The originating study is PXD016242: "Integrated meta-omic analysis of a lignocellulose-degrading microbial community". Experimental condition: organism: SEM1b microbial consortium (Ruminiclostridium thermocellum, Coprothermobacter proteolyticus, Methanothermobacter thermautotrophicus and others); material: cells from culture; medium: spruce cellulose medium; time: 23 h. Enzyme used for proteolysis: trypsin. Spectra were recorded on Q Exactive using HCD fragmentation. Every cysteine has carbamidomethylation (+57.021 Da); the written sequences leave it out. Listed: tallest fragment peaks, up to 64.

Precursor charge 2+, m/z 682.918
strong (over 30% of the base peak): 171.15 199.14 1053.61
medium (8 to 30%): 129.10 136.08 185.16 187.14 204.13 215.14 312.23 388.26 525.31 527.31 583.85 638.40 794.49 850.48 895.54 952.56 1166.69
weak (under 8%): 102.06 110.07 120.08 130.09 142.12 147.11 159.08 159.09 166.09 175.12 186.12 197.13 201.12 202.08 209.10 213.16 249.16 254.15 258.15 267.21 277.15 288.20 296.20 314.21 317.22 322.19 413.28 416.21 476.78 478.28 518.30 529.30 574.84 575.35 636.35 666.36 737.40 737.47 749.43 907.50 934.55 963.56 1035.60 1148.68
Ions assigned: 110.07 -> immonium H, 129.10 -> y1-H2O, 130.09 -> y1-NH3, 147.11 -> y1, 159.08 -> int. TG, 171.15 -> a2, 185.16 -> int. VI-CO, 186.12 -> y2-H2O, 187.14 -> int. IT-CO, 197.13 -> int. IT-H2O, 199.14 -> b2, 204.13 -> y2, 209.10 -> int. HA, 213.16 -> int. VI, 215.14 -> int. IT, 258.15 -> int. TGV, 296.20 -> int. VIT-H2O, 312.23 -> b3, 314.21 -> int. VIT, 317.22 -> y3, 322.19 -> int. IHA, 388.26 -> y4, 413.28 -> b4, 476.78 -> y10^2, 518.30 -> y11-H2O^2, 525.31 -> y5, 527.31 -> y11^2, 574.84 -> y12-H2O^2, 575.35 -> y12-H2O^2 iso1, 583.85 -> y12^2, 638.40 -> y6, 737.47 -> y7, 794.49 -> y8, 895.54 -> y9, 934.55 -> y10-H2O, 952.56 -> y10, 1035.60 -> y11-H2O, 1053.61 -> y11, 1148.68 -> y12-H2O, 1166.69 -> y12
Peptide matches: {"VVITGTGVIHALGK": "confident, 99%"}
PTMs: none; Matched intensity: 83%; Cleavages seen: 12 of 13; From protein: 3-oxoacyl-[acyl-carrier-protein] synthase 2 (fabF, L7VRH8); Location: 5-18; Protein's organism: Thermoclostridium stercorarium; Residues whose order the peaks leave open: none